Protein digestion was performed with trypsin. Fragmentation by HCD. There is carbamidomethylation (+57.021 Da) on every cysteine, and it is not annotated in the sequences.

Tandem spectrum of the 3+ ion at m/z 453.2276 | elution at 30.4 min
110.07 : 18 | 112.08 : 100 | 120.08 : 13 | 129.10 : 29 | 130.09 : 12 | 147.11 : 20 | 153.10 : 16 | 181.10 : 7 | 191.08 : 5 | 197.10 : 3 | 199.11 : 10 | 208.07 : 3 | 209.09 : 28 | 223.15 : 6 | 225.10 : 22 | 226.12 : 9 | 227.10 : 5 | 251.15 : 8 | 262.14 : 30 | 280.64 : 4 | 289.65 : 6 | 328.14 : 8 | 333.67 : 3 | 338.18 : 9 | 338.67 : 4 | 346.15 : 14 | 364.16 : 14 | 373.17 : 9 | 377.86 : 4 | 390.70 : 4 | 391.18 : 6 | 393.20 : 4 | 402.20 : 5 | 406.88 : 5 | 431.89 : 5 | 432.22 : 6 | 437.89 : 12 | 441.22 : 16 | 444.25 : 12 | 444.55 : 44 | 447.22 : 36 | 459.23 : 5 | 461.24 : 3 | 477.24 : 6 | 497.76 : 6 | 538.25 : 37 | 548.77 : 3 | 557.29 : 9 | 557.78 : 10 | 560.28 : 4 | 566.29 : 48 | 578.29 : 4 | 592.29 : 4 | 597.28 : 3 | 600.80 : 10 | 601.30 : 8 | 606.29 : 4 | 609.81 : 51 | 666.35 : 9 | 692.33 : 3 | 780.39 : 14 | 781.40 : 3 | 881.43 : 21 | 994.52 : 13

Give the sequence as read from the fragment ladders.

The precursor sits at m/z 453.2276 with charge 3+, so the neutral mass is 1356.661 Da.

y series read C-terminus first; origin at water plus a proton (19.018):
y1 147.11: +128.09 = K
y2 262.14: +115.03 = D
y3 391.18: +129.04 = E
y4 538.25: +147.07 = F
y5 666.35: +128.10 = K
y6 780.39: +114.04 = N
y7 881.43: +101.04 = T
y8 994.52: +113.09 = L/I
Remaining mass between the last y ion and MH+: 363.15 = a gap that this step does not resolve

Start at 1.007 (a proton) and follow the b series from the N-terminus:
b2 227.10: +226.09 = a gap that could be E + P
b3 364.16: +137.06 = H
b4 477.24: +113.08 = L/I
b5 578.29: +101.05 = T

Combined: {226.09}HLTNKFEDK. These steps give only the mass of each gap. L stands for leucine or isoleucine, which have the same mass.

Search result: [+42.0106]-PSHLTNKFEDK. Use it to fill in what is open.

226.09 = [+42.0106]-PS (calculated 226.095)
Peptide mass: 1356.667 Da (calculated).

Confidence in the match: 99%
Annotation:
110.07 H immonium
112.08 a1
120.08 F immonium
129.10 y1-H2O
130.09 y1-NH3
147.11 y1
197.10 internal-SH-CO
199.11 a2
209.09 b2-H2O
223.15 internal-HL-CO
225.10 internal-SH
227.10 b2
251.15 internal-HL
262.14 y2
280.64 b5-H2O 2+
289.65 b5 2+
333.67 y5 2+
338.18 internal-SHL
346.15 b3-H2O
364.16 b3
373.17 y3-H2O
377.86 y9 3+
390.70 y6 2+
391.18 y3
402.20 b7-NH3 2+
406.88 y10 3+
432.22 y7-H2O 2+
441.22 y7 2+
447.22 parent-H2O 3+
459.23 b4-H2O
477.24 b4
497.76 y8 2+
538.25 y4
548.77 b9 2+
557.29 y9-H2O 2+
557.78 y9-NH3 2+
560.28 b5-H2O
566.29 y9 2+
578.29 b5
597.28 b10-H2O 2+
600.80 y10-H2O 2+
601.30 y10-NH3 2+
606.29 b10 2+
609.81 y10 2+
666.35 y5
780.39 y6
881.43 y7
994.52 y8